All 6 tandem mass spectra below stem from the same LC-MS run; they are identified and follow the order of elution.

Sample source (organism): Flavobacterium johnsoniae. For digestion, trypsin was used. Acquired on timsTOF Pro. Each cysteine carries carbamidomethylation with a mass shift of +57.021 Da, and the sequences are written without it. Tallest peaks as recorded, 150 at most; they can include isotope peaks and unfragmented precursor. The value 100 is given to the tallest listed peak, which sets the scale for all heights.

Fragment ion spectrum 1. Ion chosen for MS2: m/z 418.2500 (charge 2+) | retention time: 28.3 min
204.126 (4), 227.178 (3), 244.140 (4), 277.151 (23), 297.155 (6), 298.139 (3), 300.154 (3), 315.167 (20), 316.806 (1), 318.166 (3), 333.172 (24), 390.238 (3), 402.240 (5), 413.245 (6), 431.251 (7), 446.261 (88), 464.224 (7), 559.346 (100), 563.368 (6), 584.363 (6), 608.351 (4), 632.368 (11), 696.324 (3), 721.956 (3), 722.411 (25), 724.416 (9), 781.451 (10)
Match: LYIIEGK
Confidence: 0.95
Alternative assignments: -
Residues whose order the peaks leave open: G6-K7
Ions assigned: 333.17 y3, 446.26 y4, 559.35 y5, 722.41 y6, 277.15 b2, 390.24 b3, 632.37 b5, 315.17 y3-H2O, 300.15 IEG internal

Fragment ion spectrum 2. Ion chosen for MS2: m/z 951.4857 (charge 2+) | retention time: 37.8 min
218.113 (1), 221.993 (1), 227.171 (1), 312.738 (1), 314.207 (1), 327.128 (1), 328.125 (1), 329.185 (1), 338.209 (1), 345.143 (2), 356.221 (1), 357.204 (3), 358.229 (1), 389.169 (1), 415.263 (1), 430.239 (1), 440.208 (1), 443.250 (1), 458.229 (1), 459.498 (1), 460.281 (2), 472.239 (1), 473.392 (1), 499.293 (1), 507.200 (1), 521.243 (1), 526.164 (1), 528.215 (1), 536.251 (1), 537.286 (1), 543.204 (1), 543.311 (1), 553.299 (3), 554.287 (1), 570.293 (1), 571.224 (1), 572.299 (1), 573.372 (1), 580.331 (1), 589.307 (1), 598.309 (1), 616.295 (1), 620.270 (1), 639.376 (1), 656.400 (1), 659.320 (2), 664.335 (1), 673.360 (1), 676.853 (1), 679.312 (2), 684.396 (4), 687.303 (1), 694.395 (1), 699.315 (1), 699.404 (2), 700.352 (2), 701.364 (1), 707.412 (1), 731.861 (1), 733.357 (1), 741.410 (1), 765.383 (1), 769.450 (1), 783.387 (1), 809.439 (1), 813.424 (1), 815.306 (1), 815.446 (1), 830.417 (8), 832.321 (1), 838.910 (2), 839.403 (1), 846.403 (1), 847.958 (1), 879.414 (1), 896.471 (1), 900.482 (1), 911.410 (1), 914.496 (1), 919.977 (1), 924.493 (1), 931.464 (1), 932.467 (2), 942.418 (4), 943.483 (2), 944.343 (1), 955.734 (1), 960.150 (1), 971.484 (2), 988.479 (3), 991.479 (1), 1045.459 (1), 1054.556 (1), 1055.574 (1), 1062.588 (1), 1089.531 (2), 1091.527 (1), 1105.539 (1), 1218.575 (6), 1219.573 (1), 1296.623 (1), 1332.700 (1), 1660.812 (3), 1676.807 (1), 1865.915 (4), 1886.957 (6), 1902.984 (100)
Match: ILESQIETGTPYM[Oxidation]LYK
Confidence: 0.90
Alternative assignments: -
Residues whose order the peaks leave open: Q5-I6, M13-K16
Ions assigned: 570.29 y4, 733.36 y5, 830.42 y6, 931.46 y7, 988.48 y8, 1089.53 y9, 1218.58 y10, 227.17 b2, 356.22 b3, 443.25 b4, 684.40 b6, 813.42 b7, 914.50 b8, 338.21 b3-H2O, 553.30 b5-H2O, 554.29 b5-NH3, 896.47 b8-H2O, 1054.56 b10-H2O, 656.40 a6, 1219.57 y10 isotope

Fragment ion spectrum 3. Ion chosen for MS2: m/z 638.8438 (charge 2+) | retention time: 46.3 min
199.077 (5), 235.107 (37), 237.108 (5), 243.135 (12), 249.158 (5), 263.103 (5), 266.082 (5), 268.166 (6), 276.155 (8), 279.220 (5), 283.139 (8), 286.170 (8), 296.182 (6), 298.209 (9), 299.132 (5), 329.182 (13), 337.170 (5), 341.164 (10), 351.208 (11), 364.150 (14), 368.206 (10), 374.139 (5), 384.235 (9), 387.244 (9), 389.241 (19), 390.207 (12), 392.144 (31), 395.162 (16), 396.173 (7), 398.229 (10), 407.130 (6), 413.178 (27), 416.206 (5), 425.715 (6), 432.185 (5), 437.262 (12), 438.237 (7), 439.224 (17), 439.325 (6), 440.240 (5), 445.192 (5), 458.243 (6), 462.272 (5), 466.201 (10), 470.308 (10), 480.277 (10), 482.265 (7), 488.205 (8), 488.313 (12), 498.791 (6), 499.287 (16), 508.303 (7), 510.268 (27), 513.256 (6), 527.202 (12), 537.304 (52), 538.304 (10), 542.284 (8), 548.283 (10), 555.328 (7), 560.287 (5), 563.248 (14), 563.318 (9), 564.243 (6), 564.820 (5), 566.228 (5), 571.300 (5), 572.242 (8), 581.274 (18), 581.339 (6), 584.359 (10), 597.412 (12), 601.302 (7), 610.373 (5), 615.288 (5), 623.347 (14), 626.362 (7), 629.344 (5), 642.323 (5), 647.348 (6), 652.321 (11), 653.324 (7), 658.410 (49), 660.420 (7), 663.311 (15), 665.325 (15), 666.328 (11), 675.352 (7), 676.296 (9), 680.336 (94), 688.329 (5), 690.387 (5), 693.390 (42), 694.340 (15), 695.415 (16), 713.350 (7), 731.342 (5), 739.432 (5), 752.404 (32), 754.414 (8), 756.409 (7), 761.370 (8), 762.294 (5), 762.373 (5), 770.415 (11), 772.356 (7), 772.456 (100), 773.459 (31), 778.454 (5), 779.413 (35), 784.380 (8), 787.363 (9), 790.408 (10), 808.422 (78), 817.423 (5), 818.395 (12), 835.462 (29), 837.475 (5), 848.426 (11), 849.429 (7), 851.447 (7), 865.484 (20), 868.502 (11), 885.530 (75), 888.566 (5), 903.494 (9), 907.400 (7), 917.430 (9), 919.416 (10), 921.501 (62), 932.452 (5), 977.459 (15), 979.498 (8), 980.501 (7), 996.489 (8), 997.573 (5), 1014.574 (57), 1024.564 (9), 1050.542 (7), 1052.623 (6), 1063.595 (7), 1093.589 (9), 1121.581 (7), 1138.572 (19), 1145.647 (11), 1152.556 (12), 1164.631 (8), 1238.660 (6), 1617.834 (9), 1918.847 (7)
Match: DFELNGLVLEK
Confidence: 0.99
Alternative assignments: -
Residues whose order the peaks leave open: E10-K11
Ions assigned: 276.16 y2, 389.24 y3, 488.31 y4, 658.41 y6, 772.46 y7, 885.53 y8, 1014.57 y9, 581.34 y10^2+, 263.10 b2, 392.14 b3, 676.30 b6, 584.36 y5-NH3, 868.50 y8-NH3, 997.57 y9-NH3, 498.79 y9-H2O^2+, 499.29 y9-NH3^2+, 374.14 b3-H2O, 772.36 b7-NH3, 235.11 a2, 364.15 a3, 773.46 y7 isotope
Probably co-isolated: LALDLEIATYR, charge 2, m/z 639.35; its peaks: 510.27 y4, 623.35 y5, 980.50 y8, 1093.59 y9, 1164.63 y10

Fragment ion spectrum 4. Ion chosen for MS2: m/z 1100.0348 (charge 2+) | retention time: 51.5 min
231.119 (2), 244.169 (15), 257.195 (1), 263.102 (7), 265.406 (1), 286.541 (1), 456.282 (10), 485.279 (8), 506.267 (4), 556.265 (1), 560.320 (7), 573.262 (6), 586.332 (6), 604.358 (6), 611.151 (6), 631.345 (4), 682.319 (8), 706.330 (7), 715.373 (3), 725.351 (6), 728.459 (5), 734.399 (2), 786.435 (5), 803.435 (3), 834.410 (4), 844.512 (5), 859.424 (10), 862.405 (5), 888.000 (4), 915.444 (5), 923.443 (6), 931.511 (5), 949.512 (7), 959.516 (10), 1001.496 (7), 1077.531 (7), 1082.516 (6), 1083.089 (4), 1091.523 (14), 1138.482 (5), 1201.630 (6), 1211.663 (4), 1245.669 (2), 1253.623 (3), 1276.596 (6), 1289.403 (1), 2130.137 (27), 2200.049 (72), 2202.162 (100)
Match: AGIELFEYAQEVQTNDFPK
Confidence: 0.90
Alternative assignments: -
Residues whose order the peaks leave open: A1-F6, E7-Y8, A9-Q10, E11-N15, D16-F17, P18-K19
Ions assigned: 244.17 y2, 506.27 y4, 1077.53 y9, 1276.60 y11, 631.35 b6, 923.44 b8, 1091.52 p-NH3^2+

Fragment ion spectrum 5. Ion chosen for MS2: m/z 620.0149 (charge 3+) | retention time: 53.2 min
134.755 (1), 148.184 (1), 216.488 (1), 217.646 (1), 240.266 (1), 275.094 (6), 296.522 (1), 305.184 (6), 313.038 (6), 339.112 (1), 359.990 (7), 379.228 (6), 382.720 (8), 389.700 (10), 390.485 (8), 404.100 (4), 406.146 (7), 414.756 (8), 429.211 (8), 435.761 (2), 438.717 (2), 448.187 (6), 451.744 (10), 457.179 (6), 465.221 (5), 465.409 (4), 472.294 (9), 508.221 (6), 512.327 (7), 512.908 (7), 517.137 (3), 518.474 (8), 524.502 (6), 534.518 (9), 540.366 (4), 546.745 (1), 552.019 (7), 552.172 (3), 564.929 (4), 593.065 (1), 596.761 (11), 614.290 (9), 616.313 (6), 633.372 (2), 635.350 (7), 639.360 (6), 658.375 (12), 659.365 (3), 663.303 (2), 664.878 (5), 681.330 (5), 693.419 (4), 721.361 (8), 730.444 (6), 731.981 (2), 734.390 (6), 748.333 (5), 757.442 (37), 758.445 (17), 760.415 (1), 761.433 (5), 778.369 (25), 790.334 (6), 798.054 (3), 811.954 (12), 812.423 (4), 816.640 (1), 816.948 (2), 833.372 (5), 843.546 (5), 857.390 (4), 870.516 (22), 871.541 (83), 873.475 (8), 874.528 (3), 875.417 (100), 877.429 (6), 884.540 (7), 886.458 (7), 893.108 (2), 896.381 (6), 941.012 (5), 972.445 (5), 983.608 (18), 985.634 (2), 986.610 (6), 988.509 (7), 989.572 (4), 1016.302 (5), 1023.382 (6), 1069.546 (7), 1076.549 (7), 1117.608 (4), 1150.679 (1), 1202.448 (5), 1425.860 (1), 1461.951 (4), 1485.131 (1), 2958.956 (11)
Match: KMLVWVILPPNFDASK
Confidence: 0.99
Alternative assignments: -
Residues whose order the peaks leave open: K1-V4, N11-D13, A14-K16
Ions assigned: 305.18 y3, 681.33 y6, 778.37 y7, 875.42 y8, 988.51 y9, 472.29 b4, 658.38 b5, 757.44 b6, 379.23 b6^2+, 870.52 b7, 435.76 b7^2+, 983.61 b8, 663.30 y6-H2O, 429.21 y8-H2O^2+, 734.39 y13-H2O^2+, 758.45 b6 isotope

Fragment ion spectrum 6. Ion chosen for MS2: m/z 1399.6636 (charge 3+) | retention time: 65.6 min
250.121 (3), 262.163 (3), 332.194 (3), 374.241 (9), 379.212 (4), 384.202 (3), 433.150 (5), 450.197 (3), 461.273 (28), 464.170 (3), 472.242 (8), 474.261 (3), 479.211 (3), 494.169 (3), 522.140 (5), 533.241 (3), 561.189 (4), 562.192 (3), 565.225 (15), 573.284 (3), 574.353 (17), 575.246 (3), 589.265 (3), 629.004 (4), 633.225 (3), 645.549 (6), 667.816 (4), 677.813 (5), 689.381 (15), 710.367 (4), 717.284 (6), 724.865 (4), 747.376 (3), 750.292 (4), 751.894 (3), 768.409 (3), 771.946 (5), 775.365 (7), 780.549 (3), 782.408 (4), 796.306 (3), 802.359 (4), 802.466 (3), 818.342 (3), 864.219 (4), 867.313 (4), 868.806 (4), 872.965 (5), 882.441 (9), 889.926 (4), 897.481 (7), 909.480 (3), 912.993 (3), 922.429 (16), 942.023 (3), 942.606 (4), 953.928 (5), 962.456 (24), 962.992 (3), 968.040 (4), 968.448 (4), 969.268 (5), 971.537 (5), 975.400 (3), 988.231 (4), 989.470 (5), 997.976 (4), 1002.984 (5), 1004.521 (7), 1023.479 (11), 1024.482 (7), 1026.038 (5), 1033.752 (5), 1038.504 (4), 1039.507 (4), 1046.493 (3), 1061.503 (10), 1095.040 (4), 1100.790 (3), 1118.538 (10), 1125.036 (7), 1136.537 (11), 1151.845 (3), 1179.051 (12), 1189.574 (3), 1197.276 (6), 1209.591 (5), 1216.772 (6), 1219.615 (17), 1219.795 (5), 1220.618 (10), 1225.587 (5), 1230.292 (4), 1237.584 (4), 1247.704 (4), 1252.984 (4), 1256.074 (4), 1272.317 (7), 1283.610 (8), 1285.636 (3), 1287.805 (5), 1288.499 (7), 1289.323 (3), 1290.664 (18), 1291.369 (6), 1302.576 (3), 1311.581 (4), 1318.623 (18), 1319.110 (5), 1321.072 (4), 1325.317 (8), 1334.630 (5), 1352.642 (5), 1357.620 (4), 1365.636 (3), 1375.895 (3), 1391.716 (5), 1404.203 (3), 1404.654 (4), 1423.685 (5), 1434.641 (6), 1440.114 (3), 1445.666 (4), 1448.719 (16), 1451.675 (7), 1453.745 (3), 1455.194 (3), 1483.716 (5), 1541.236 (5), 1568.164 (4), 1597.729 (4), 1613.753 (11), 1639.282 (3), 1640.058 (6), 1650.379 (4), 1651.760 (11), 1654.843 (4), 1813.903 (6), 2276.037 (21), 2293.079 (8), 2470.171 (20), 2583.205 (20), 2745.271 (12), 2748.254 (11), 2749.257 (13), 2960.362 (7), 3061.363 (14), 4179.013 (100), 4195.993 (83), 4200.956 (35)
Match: NYTDAPLFTLSEVYLNYAEACAELGTATNSDLDLSINK
Confidence: 0.90
Alternative assignments: -
Residues whose order the peaks leave open: N1-A5, P6-L7, L10-E12, V13-Y14, N16-A18, E19-A20, C21-L24, T28-N29, S30-D31, I36-K38
Ions assigned: 374.24 y3, 461.27 y4, 574.35 y5, 689.38 y6, 802.47 y7, 1004.52 y9, 1219.62 y11, 1290.66 y12, 1391.72 y13, 1448.72 y14, 724.87 y14^2+, 1061.50 y20^2+, 2470.17 y23, 2583.21 y24, 565.23 b5, 775.37 b7, 922.43 b8, 1023.48 b9, 1352.64 b12, 2276.04 b20, 1283.61 y24-NH3^2+, 1118.54 b10-H2O, 1334.63 b12-H2O, 1597.73 b14-NH3, 2960.36 b27-H2O, 3061.36 b28-H2O, 250.12 a2, 479.21 SEVY internal, 1024.48 b9 isotope, 1220.62 y11 isotope